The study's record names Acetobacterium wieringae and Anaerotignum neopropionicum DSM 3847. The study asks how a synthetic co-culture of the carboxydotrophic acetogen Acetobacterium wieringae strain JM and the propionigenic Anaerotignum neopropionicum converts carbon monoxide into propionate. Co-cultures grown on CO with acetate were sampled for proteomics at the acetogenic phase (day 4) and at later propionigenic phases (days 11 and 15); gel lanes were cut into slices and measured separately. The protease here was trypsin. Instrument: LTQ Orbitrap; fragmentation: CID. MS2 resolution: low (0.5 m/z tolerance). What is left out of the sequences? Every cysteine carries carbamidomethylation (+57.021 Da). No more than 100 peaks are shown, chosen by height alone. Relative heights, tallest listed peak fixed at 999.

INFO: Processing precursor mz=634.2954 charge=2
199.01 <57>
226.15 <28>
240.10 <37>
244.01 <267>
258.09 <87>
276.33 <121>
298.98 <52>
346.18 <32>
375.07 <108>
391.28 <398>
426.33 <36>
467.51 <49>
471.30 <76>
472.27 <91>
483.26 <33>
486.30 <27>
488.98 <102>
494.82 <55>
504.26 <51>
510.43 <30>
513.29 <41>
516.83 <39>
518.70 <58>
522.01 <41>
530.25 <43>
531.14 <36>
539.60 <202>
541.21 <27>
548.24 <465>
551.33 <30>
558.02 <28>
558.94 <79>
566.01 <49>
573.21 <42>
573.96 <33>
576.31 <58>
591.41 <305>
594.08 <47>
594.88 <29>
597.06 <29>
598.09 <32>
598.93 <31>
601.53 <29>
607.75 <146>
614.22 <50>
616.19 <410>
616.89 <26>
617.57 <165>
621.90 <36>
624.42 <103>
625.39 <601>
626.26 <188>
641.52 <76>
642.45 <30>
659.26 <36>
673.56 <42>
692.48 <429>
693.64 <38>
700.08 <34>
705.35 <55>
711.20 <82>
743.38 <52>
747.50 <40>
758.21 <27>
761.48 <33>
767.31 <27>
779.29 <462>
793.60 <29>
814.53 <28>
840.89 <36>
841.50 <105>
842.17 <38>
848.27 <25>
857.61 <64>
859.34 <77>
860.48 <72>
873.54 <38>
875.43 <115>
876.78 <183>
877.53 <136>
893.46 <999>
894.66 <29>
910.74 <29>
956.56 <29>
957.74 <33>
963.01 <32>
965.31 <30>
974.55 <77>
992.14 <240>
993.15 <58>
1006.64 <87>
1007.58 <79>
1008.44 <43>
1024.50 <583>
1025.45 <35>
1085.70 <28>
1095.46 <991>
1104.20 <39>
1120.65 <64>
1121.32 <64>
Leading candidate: TAAMNSTSIDEK (high, 99%)
PTMs: none
Precursor mass error: +0.1 ppm
Explained intensity: 59%
Bond coverage: 9 of 11
Protein: LemA family protein (ACWI_27790, A0A1F2PG20)
Location: 76-87
Species: Acetobacterium wieringae
Observed mass: 1266.576 Da
Order not fixed by the main ion series: T1-A2, E11-K12
Identified fragments:
ion	m/z
b3-H2O	226.15
b3	244.01
y2-H2O	258.09
y2	276.33
b4	375.07
y3	391.28
b5-H2O	471.30
b5-NH3	472.27
y4-H2O	486.30
b5	488.98
y4	504.26
y10(2+)	548.24
b6	576.31
y5	591.41
precursor-H2O(2+)	625.39
b7-H2O	659.26
y6	692.48
y6 M+1	693.64
y7-H2O	761.48
y7	779.29
b9-H2O	859.34
y8-H2O	875.43
y8	893.46
b10-H2O	974.55
y9	1024.50
y9 M+1	1025.45
y10	1095.46